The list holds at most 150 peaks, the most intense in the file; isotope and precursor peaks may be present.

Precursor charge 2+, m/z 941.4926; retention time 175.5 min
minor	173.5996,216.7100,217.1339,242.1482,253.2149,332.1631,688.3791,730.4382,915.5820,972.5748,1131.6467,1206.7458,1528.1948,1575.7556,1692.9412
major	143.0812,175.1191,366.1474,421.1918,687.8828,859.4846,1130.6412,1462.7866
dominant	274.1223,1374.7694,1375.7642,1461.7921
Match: [Carbamyl]-VMFSPFGTIEELTVLR 85%
PTMs: carbamylation on the N-terminus
Formula: C86H136N20O25S
Calculated monoisotopic mass: 1880.9706 Da
Explained intensity: 85%
Bond coverage: 9 of 15
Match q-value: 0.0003
Observed mass: 1880.971 Da
Assignments: b1 143.0812; y1 175.1191; b2 274.1223; internal FSP 332.1631; internal MFS 366.1474; b3 421.1918; y12++ 687.8828; y12++ isotope 688.3791; y6 730.4382; y7 859.4846; y8 972.5748; y10 1130.6412; y10 isotope 1131.6467; y12 1374.7694; y12 isotope 1375.7642; y13 1461.7921; y13 isotope 1462.7866

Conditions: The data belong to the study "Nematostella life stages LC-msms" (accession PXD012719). In terms of species, the sample is from Nematostella vectensis. The digest was prepared with trypsin. How were the spectra acquired? On Q Exactive, using HCD.